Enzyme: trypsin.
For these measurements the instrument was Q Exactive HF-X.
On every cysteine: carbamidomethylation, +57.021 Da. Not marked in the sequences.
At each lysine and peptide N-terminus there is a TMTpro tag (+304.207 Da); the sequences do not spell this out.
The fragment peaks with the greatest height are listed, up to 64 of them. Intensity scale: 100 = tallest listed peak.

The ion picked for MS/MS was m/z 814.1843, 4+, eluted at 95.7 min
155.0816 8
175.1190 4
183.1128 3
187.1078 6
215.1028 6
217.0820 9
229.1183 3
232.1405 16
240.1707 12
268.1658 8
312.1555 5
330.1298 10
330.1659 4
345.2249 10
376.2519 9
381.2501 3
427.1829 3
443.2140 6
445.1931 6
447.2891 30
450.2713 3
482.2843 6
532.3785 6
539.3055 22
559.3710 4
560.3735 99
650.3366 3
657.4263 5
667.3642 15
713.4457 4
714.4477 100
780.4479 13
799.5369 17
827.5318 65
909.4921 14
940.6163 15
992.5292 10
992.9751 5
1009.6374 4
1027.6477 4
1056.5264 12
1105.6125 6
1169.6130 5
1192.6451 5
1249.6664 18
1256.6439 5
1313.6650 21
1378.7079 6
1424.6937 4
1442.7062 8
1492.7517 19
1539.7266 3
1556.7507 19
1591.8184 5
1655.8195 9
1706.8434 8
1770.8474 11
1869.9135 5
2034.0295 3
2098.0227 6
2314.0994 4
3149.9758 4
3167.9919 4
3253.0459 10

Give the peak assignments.
175.1190	y_1 +R
232.1405	y_2 +G
345.2249	y_3 +I
482.2843	y_4 +H
539.3055	y_5 +G
667.3642	y_6 +Q
780.4479	y_7 +L
909.4921	y_8 +E
1056.5264	y_9 +M[Oxidation]
1169.6130	y_10 +L
1256.6439	y_11 +S
1313.6650	y_12 +G
1442.7062	y_13 +E
1556.7507	y_14 +N
1655.8195	y_15 +V
1770.8474	y_16 +D
1869.9135	y_17 +V
992.9751	y_18(2+) +D
2098.0227	y_19 +L
2314.0994	y_21 +SE
376.2519	b_1 +A
447.2891	b_2 +A
560.3735	b_3 +L
657.4263	b_4 +P
714.4477	b_5 +G
827.5318	b_6 +I
940.6163	b_7 +L
1027.6477	b_8 +S
650.3366	y_6-NH3
992.5292	y_9-CH4SO
1105.6125	y_10-CH4SO
1192.6451	y_11-CH4SO
1249.6664	y_12-CH4SO
1378.7079	y_13-CH4SO
1424.6937	y_13-H2O
1492.7517	y_14-CH4SO
1539.7266	y_14-NH3
1591.8184	y_15-CH4SO
1706.8434	y_16-CH4SO
2034.0295	y_19-CH4SO
1009.6374	b_8-H2O
532.3785	a_3
799.5369	a_6
155.0816	internal PG
187.1078	internal DV-CO
215.1028	internal DV
217.0820	internal SE
229.1183	internal LD
268.1658	internal LPG
312.1555	internal LSE-H2O
330.1298	internal DVD
330.1659	internal LSE
381.2501	internal LPGI
443.2140	internal LDVD
445.1931	internal SELD

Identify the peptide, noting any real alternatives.
AALPGILSELDVDVNEGSLM[Oxidation]ELQGHIGR, 0.99

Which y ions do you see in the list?
y1, y2, y3, y4, y5, y6, y7, y8, y9, y10, y11, y12, y13, y14, y15, y16, y17, y18, y19 and y21.

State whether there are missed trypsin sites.
No, none.

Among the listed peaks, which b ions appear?
b1, b2, b3, b4, b5, b6, b7 and b8.